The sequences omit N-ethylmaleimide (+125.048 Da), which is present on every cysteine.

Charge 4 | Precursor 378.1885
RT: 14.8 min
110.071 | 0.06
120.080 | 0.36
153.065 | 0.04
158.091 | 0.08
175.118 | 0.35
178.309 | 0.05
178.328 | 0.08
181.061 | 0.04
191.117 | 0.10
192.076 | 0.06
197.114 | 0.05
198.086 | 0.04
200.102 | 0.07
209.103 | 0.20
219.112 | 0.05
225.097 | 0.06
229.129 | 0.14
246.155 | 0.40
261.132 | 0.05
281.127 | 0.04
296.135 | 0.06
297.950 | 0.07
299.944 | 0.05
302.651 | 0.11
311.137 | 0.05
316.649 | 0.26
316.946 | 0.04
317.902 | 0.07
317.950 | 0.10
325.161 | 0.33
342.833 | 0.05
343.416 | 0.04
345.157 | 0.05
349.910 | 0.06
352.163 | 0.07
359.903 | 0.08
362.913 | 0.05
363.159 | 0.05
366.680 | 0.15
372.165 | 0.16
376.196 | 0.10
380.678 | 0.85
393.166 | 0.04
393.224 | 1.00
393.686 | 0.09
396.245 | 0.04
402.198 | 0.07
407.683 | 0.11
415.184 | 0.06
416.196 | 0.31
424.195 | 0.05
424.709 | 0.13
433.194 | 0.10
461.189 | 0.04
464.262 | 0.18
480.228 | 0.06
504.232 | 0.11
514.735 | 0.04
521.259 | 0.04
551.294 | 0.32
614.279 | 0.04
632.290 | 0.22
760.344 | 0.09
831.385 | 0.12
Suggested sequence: AHSHAQQAQSAFAR (99%)
PTMs: none
Formula: C63H96N24O20
Precursor error: +1.1 ppm
Intensity explained: 73%
Bonds covered: 12 of 13
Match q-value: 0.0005
Measured neutral mass: 1508.725 Da
Termini: one end was not made by the enzyme
Explained peaks:
- 110.07: imm H
- 120.08: imm F
- 158.09: y(1)-NH3
- 175.12: y(1)
- 191.12: internal AF-CO
- 197.11: y(3)^2+
- 200.10: internal AQ
- 209.10: b(2)
- 219.11: internal AF
- 225.10: internal HS
- 229.13: y(2)-NH3
- 246.16: y(2)
- 296.14: b(3)
- 316.65: b(6)^2+
- 372.17: b(7)-NH3^2+
- 376.20: y(3)-NH3
- 380.68: b(7)^2+
- 393.22: y(3)
- 407.68: b(8)-NH3^2+
- 415.18: b(4)-H2O
- 416.20: b(8)^2+
- 424.20: internal SHAQ
- 433.19: b(4)
- 464.26: y(4)
- 480.23: b(9)^2+
- 504.23: b(5)
- 514.74: b(10)-H2O^2+
- 551.29: y(5)
- 614.28: b(6)-H2O
- 632.29: b(6)
- 760.34: b(7)
- 831.39: b(8)

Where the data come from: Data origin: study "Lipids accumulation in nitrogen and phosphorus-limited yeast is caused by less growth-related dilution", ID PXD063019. Species listed for the study: Yarrowia lipolytica and Rhodotorula toruloides. Cryomilled cells lysed in SDS, reduced, NEM-alkylated, methanol-chloroform precipitated, UPS2 spiked, LysC/trypsin digested, medium-pH reverse-phase fractionated into 24 fractions; label-free DDA on nLC-1200 with Orbitrap Fusion Lumos, 90-min gradient. Conditions of this sample: strain: IFO0880; material: cells; method: label-free data-dependent acquisition, Orbitrap Fusion Lumos. Peptides were generated by digestion with trypsin. Fragmentation by HCD.